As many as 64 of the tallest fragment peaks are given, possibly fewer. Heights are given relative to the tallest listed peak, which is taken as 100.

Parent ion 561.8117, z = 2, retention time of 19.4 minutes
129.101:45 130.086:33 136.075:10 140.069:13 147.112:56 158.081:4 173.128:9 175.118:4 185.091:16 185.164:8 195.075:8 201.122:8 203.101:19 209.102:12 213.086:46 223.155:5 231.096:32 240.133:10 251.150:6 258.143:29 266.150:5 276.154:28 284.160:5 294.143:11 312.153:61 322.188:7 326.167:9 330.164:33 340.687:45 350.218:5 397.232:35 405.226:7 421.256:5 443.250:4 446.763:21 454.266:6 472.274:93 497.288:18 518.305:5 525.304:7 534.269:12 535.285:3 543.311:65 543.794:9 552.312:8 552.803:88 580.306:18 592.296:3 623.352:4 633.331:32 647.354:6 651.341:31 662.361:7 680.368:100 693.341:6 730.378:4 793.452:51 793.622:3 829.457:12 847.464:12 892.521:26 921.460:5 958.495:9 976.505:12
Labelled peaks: 680.37 (y6); 472.27 (y4); 552.80 (parent-H2O++); 543.31 (y5); 312.15 (b3-H2O); 147.11 (y1); 793.45 (y7); 213.09 (b2-H2O); 129.10 (y1-H2O); 340.69 (y6++); 397.23 (y7++); 330.16 (b3); 130.09 (y1-NH3); 231.10 (b2); 633.33 (b6-H2O); 651.34 (b6); 258.14 (y2-H2O); 276.15 (y2); 892.52 (y8); 446.76 (y8++); 203.10 (a2); 580.31 (b5); 497.29 (y9++); 829.46 (b8-H2O); 847.46 (b8); 209.10 (int(HA)); 976.51 (b9); 326.17 (int(PVE)); 173.13 (int(TV-CO)); 958.50 (b9-H2O); 201.12 (int(TV)); 552.31 (a5); 662.36 (y6-H2O); 525.30 (y5-H2O); 322.19 (int(IHA)); 251.15 (int(IH)); 454.27 (y4-H2O); 223.16 (int(IH-CO)); 421.26 (int(VIHA)); 350.22 (int(VIH)); 623.35 (a6); 730.38 (b7-H2O); 443.25 (b4)
First choice: ETVIHAPVEK
ID confidence: 99%
Other candidates: none close
PTMs: none | Chemical formula: C50H83N13O16 | Monoisotopic mass: 1121.6081 Da | Mass error: +0.7 ppm | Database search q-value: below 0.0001 | Taxon: Caenorhabditis elegans | Residues whose order the peaks leave open: P7-V8

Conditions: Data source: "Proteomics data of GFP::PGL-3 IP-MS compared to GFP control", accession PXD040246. Species: Caenorhabditis elegans. Conditions of this sample: material: embryos; treatment: heat stress (26 °C); extract: GFP-Trap immunoprecipitation. Peptides were generated by digestion with trypsin. For these measurements the instrument was Orbitrap Exploris 480 and fragmentation was done by HCD.